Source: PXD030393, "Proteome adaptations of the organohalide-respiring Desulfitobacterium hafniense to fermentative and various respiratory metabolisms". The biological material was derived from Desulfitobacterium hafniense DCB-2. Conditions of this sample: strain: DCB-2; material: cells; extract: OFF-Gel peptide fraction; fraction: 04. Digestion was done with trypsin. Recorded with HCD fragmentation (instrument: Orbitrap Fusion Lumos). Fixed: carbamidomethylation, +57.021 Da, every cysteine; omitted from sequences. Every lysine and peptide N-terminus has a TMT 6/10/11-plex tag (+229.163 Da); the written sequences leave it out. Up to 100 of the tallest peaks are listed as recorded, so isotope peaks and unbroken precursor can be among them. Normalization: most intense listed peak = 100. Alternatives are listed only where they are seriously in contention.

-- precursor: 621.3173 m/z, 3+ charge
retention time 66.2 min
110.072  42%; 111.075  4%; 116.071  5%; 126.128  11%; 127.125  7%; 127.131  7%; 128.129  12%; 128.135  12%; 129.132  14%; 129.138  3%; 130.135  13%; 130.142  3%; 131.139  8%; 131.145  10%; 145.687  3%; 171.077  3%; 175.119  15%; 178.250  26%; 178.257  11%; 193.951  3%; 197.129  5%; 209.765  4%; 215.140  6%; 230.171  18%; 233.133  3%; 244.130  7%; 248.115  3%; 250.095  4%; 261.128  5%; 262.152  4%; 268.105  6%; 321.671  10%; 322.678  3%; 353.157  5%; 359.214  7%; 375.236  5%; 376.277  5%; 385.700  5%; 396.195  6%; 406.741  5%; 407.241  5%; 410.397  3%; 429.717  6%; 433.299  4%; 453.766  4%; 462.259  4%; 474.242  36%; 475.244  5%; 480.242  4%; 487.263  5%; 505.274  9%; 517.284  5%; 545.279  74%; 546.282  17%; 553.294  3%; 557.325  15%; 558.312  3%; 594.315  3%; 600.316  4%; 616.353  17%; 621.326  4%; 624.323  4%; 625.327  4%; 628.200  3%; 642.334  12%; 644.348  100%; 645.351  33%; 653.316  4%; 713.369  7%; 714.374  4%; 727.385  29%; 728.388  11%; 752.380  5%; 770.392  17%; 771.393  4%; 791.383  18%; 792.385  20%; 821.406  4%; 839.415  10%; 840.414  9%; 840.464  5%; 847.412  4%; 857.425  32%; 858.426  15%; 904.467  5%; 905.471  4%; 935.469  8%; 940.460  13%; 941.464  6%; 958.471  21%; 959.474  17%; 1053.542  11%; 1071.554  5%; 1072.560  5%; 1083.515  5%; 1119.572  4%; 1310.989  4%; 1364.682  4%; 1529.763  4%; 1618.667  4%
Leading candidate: no confident match
Neutral mass: 1860.930 Da